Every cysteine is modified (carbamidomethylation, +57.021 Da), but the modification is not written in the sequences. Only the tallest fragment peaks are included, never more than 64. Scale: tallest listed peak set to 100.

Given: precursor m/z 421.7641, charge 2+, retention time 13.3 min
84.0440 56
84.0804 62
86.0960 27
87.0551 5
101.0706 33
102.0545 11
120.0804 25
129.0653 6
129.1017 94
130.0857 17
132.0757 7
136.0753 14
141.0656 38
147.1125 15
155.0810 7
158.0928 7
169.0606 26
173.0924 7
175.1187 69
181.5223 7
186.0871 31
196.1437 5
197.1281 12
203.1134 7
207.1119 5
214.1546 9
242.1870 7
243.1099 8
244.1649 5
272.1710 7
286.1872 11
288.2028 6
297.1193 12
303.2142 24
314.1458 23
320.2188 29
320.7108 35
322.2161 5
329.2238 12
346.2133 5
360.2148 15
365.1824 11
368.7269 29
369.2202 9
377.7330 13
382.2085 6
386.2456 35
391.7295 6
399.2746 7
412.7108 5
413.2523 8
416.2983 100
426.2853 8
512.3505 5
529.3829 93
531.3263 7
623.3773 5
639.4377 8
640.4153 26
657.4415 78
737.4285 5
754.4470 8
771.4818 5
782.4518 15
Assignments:
175.1187,y1
303.2142,y2
416.2983,y3
529.3829,y4
657.4415,y5
329.2238,y5(2+)
771.4818,y6
386.2456,y6(2+)
186.0871,b2
314.1458,b3
286.1872,y2-17
399.2746,y3-17
512.3505,y4-17
640.4153,y5-17
320.7108,y5-17(2+)
377.7330,y6-17(2+)
169.0606,b2-17
297.1193,b3-17
158.0928,a2
413.2523,prec-17(2+)
242.1870,int. LK
243.1099,int. NQ
84.0440,Q-17 immonium
84.0804,K-17 immonium
86.0960,L/I immonium
87.0551,N immonium
101.0706,Q immonium
What it could be:
- ANQILKR - 99%
Modifications: none | Precursor mass error: +0.3 ppm | Backbone bonds with an ion: 6 of 6 | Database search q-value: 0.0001 | From protein: Large ribosomal subunit protein uL22c (rpl22, P23408) | Measured neutral mass: 841.514 Da | Residues whose order the peaks leave open: none

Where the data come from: The sample was taken from Lathyrus oleraceus. The study asks how lipids move from the chloroplast envelope to the thylakoid membrane, testing for direct membrane contacts. Pea chloroplast membranes were split into inner envelope and thylakoid fractions and then separated on continuous sucrose gradients. Serial gradient fractions were profiled by proteomics to find proteins enriched in an intermediate-density membrane population. Recorded for this sample: material: chloroplast membrane fraction; extract: sucrose gradient membrane fraction, in-gel tryptic digest. Protein cleavage by trypsin. Note that the instrument was Orbitrap Eclipse.